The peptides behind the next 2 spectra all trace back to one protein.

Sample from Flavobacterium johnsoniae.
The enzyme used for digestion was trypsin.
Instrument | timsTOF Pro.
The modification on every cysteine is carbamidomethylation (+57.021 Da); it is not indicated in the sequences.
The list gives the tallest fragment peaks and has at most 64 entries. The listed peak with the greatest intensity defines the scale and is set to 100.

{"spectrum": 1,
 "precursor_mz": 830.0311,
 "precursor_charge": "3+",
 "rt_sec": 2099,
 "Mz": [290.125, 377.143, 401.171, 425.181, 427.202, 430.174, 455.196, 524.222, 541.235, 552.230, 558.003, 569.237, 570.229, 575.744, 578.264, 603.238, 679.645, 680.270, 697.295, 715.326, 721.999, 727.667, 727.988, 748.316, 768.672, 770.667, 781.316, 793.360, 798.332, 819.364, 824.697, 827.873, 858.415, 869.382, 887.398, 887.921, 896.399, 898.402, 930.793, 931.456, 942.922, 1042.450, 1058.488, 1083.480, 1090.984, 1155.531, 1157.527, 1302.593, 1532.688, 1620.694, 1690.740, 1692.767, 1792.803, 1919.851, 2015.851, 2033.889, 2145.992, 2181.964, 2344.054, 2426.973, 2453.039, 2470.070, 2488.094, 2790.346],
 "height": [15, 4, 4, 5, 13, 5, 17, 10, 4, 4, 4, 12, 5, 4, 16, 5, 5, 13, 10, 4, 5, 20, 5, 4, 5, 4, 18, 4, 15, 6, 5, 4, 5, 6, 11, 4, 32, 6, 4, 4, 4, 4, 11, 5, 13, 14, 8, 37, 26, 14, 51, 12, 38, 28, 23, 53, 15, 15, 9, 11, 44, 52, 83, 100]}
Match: GSYFNQTASTEFPTVGGHDAMDR
Confidence: 0.99
Fragment ions: 401.171: y7^2+; 425.181: int. YFN; 427.202: a4; 455.196: b4; 569.237: b5; 578.264: y11^2+; 680.270: b6-NH3; 697.295: b6; 727.667: y20^3+; 781.316: b7-NH3; 798.332: b7; 869.382: b8; 887.398: y17-H2O^2+; 896.399: y17^2+; 1058.488: y10; 1090.984: y20^2+; 1155.531: y11; 1302.593: y12; 1532.688: y14; 1690.740: y16; 1919.851: y18; 2015.851: y19-H2O; 2033.889: y19; 2344.054: y21; 2488.094: parent

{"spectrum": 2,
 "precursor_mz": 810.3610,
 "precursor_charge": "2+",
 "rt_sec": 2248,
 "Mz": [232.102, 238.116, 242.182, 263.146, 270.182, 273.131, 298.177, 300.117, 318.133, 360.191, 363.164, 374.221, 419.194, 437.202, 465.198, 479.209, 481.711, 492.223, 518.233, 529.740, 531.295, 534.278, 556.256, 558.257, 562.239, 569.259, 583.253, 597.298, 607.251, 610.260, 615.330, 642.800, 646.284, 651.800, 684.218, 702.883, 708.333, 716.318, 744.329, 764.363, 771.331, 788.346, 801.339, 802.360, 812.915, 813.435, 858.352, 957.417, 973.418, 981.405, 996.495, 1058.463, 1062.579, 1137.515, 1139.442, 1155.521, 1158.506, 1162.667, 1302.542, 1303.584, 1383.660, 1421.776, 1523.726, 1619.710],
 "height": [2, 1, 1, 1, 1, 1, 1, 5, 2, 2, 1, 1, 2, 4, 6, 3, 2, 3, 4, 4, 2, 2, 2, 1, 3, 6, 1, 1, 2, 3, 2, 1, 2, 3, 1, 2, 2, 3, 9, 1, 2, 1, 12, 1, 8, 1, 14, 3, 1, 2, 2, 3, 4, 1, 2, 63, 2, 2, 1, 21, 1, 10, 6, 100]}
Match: STEFPTVGGHDAMDR
Confidence: 0.99
Fragment ions: 298.177: int. PTV; 300.117: b3-H2O; 318.133: b3; 437.202: a4; 465.198: b4; 479.209: y9^2+; 492.223: y4; 529.740: y10^2+; 569.259: y11-H2O^2+; 607.251: y5; 642.800: y12-H2O^2+; 651.800: y12^2+; 716.318: y13^2+; 801.339: y7; 858.352: y8; 957.417: y9; 1058.463: y10; 1137.515: y11-H2O; 1155.521: y11; 1619.710: parent

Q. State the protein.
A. Outer membrane protein beta-barrel domain-containing protein (BKM63_07515, A0A1J7CAI1).

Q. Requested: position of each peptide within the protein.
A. GSYFNQTASTEFPTVGGHDAMDR (34-56), STEFPTVGGHDAMDR (42-56).

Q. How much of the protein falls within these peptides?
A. Covered: 23 of 307 residues = 7%.